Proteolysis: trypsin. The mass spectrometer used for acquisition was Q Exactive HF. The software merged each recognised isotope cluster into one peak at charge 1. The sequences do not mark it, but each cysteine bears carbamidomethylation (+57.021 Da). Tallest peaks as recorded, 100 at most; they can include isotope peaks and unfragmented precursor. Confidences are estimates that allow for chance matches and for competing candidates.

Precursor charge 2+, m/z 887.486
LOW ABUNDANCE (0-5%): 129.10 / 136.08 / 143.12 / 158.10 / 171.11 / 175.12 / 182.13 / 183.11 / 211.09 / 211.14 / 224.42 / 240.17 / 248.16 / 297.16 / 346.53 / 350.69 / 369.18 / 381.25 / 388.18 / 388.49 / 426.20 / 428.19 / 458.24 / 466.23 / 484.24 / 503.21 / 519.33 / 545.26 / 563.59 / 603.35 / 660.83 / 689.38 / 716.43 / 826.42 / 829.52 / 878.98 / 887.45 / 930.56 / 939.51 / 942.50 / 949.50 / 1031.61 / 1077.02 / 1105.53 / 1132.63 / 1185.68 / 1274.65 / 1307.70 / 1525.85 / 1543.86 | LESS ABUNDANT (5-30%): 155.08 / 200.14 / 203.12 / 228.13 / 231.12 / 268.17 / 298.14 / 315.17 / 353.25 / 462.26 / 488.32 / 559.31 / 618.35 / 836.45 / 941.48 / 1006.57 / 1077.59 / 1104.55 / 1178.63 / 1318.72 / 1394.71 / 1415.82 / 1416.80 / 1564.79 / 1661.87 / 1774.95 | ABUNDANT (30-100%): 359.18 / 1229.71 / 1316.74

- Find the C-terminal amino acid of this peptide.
  That is arginine (R).

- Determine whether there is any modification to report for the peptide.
  No, none to report.

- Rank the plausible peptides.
  MVQVSPTTTLIDLTVR, probability 90%

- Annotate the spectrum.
  175.12 y(1)+, 488.32 y(4)+, 603.35 y(5)+, 716.43 y(6)+, 829.52 y(7)+, 930.56 y(8)+, 1031.61 y(9)+, 1229.71 y(11)+, 1316.74 y(12)+, 1415.82 y(13)+, 1543.86 y(14)+, 231.12 b(2)+, 359.18 b(3)+, 458.24 b(4)+, 1525.85 y(14)-H2O+, 826.42 b(8)-H2O+, 203.12 a(2)+, 878.98 prec-NH3++, 200.14 internal VQ-CO, 228.13 internal VQ, 297.16 internal QVS-H2O, 315.17 internal QVS

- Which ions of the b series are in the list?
  b2, b3 and b4.

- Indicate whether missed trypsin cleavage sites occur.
  It has none.

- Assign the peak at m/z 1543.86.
  m/z 1543.86 is assigned as y(14)+, that is, the last 14 residues (QVSPTTTLIDLTVR), charge 1+.